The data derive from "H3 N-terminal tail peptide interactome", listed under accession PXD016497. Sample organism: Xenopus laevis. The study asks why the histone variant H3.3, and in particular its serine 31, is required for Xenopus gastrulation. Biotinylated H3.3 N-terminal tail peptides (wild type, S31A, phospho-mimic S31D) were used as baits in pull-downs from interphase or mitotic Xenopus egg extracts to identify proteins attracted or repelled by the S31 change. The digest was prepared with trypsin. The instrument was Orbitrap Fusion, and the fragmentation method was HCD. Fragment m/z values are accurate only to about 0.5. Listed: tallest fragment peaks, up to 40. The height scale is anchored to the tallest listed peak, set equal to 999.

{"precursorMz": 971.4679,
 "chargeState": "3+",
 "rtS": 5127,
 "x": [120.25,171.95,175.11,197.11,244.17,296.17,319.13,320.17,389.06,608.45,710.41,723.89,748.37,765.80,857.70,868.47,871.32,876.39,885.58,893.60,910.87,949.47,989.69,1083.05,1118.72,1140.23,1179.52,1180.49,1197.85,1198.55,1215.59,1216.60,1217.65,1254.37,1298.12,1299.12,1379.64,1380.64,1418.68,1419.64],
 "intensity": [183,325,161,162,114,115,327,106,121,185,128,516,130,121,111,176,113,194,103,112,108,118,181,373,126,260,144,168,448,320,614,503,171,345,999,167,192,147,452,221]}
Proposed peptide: NGFSLDDGELRSYQDPGNAQFLEAIR 45%; or NGFSLDDGEIRSYQDPGNAQFLEAIR 45%
Precursor neutral mass: 2911.382 Da
Fragment matches for the first candidate: y23(2+) = 1298.12 | y11 = 1215.59 | y11+i = 1216.60 | y21(2+) = 1197.85 | y22(2+) = 1254.37 | b3 = 319.13 | b2 = 171.95 | y11-NH3 = 1198.55 | y20(2+) = 1140.23 | y7 = 876.39 | y11(2+) = 608.45 | y17(2+) = 989.69 | y1 = 175.11 | y6 = 748.37 | y10 = 1118.72 | b4-NH3 = 389.06